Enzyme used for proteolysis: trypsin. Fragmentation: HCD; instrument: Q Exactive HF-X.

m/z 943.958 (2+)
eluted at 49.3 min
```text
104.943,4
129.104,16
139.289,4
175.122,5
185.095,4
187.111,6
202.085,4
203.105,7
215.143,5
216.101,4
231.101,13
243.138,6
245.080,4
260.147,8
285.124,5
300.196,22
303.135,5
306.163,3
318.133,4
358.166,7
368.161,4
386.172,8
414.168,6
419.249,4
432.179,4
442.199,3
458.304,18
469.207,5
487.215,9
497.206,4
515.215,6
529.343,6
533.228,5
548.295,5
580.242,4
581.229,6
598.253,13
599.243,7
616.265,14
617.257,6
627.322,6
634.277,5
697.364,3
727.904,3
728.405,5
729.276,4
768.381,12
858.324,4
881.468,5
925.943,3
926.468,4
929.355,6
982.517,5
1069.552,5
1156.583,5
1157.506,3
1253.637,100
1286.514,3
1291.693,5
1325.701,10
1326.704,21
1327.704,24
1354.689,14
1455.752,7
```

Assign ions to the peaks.
| m/z | ion |
|---|---|
| 175.122 | y1 |
| 306.163 | y2 |
| 419.249 | y3 |
| 548.295 | y4 |
| 768.381 | y6 |
| 881.468 | y7 |
| 982.517 | y8 |
| 1069.552 | y9 |
| 1156.583 | y10 |
| 1253.637 | y11 |
| 627.322 | y11^2 |
| 1354.689 | y12 |
| 231.101 | b2 |
| 318.133 | b3 |
| 432.179 | b4 |
| 533.228 | b5 |
| 634.277 | b6 |
| 414.168 | b4-H2O |
| 515.215 | b5-H2O |
| 616.265 | b6-H2O |
| 203.105 | a2 |
| 185.095 | internal-PS |
| 202.085 | internal-SN |
| 215.143 | internal-TL |
| 216.101 | internal-NT |
| 243.138 | internal-EL |
| 285.124 | internal-SNT-H2O |
| 303.135 | internal-SNT |

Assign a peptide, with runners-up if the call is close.
TESNTTPSSTLGYELMR
Reliability: very high

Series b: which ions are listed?
b2, b3, b4, b5 and b6.

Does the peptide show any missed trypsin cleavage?
Zero.

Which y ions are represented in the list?
y1, y2, y3, y4, y6, y7, y8, y9, y10, y11 and y12.